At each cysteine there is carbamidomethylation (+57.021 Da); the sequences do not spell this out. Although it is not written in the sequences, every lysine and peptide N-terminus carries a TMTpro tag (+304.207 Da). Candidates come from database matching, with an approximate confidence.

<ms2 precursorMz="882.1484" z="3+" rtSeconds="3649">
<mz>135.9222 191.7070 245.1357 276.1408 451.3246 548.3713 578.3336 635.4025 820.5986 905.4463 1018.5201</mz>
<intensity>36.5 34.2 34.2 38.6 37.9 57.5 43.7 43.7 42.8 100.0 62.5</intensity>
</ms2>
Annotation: 905.45 -> b5; 1018.52 -> b6; 548.37 -> y2; 578.33 -> b2; 635.40 -> y3; 451.32 -> y1
Proposed sequence: LCPDDLITVMDAITFSPK (confidence 0.90)
PTMs: only the fixed ones
Molecular formula: C106[13C]14H196N22[15N]4O35S2
Theoretical neutral mass: 2643.4149 Da
Precursor error: +3.2 ppm
Share of listed intensity explained: 65%
Bonds covered: 6 of 17
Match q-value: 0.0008
Protein match: Neuroblastoma amplified sequence (Nbas, E9Q411)
Protein positions: 1872-1889
Taxon: Mus musculus

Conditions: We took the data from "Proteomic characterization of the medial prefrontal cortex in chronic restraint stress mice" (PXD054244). The sample comes from Mus musculus. Conditions of this sample: material: medial prefrontal cortex. Proteins were cut into peptides with trypsin. The spectra were recorded on Orbitrap Fusion Lumos.